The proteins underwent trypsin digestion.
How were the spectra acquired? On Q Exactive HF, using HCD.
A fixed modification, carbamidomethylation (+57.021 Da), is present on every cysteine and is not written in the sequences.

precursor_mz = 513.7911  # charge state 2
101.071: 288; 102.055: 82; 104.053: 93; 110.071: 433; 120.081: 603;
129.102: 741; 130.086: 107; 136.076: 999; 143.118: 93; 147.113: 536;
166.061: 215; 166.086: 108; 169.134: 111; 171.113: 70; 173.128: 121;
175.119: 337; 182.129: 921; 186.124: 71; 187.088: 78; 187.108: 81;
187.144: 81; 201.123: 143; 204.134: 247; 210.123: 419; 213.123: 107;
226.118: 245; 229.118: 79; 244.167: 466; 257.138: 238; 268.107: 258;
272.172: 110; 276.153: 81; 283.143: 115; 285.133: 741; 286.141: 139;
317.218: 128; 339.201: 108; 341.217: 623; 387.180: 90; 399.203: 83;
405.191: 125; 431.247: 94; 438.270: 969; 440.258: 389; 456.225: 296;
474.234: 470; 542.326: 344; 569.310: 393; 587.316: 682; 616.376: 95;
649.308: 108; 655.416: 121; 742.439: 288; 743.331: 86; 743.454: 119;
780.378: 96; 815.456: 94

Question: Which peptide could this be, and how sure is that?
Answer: {"FHSLPQLGK": 0.99}

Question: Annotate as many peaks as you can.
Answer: 147.113 y1 +K | 204.134 y2 +G | 317.218 y3 +L | 542.326 y5 +PQ | 655.416 y6 +L | 742.439 y7 +S | 440.258 y8++ +H | 285.133 b2 +FH | 129.102 y1-H2O | 130.086 y1-NH3 | 186.124 y2-H2O | 187.108 y2-NH3 | 431.247 y8-H2O++ | 257.138 a2 | 339.201 LPQ internal | 101.071 immonium Q | 110.071 immonium H | 120.081 immonium F

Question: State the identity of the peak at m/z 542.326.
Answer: m/z 542.326 = y5; the last 5 residues (PQLGK), charge 1+.

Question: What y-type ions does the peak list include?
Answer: y1, y2, y3, y5, y6, y7 and y8.

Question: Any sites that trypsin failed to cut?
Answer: It has none.

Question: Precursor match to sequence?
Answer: The calculated value is m/z 513.7902, and the resulting error is +1.8 ppm.